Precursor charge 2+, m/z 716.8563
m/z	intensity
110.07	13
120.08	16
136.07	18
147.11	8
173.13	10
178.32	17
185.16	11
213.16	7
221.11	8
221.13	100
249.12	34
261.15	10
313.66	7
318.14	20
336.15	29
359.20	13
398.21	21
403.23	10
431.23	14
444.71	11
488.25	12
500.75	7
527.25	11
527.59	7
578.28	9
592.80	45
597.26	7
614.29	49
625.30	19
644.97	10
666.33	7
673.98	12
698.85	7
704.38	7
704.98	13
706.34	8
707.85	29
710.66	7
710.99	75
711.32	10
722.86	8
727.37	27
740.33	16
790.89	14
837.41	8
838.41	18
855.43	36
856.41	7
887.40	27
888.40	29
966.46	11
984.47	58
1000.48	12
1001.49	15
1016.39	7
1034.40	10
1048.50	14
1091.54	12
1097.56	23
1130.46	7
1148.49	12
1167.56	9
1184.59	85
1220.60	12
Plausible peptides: {"TFSLEQISEHNK": 0.99}
Molecular formula: C62H97N17O22 | Mass error: -0.9 ppm | Intensity explained: 58% | Bond coverage: 11 of 11 | From protein: Acyl-CoA dehydrogenase (FGENESH: predicted gene_8.485, A0A0K3CGH7) | Location: 5-16 | Organism: Rhodotorula toruloides | Order taken from the database: none
Fragment ions:
* 110.07 = imm H
* 120.08 = imm F
* 147.11 = y1
* 221.13 = a2
* 249.12 = b2
* 261.15 = y2
* 318.14 = b3-18
* 336.15 = b3
* 398.21 = y3
* 431.23 = b4-18
* 527.25 = y4
* 578.28 = b5
* 592.80 = y10^2
* 597.26 = y5-17
* 614.29 = y5
* 666.33 = y11^2
* 706.34 = b6
* 707.85 = p-18^2
* 727.37 = y6
* 837.41 = y7-18
* 838.41 = y7-17
* 855.43 = y7
* 966.46 = y8-18
* 984.47 = y8
* 1097.56 = y9
* 1167.56 = y10-17
* 1184.59 = y10

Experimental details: Organisms in this study: Yarrowia lipolytica and Rhodotorula toruloides. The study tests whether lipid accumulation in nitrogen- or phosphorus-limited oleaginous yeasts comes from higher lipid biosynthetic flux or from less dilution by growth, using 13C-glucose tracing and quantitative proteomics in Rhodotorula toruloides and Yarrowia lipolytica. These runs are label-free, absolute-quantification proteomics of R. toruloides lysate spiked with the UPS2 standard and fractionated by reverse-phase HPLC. Conditions of this sample: strain: IFO0880; material: cells; method: label-free data-dependent acquisition, Orbitrap Fusion Lumos. Protein cleavage by trypsin. Fragmentation | HCD.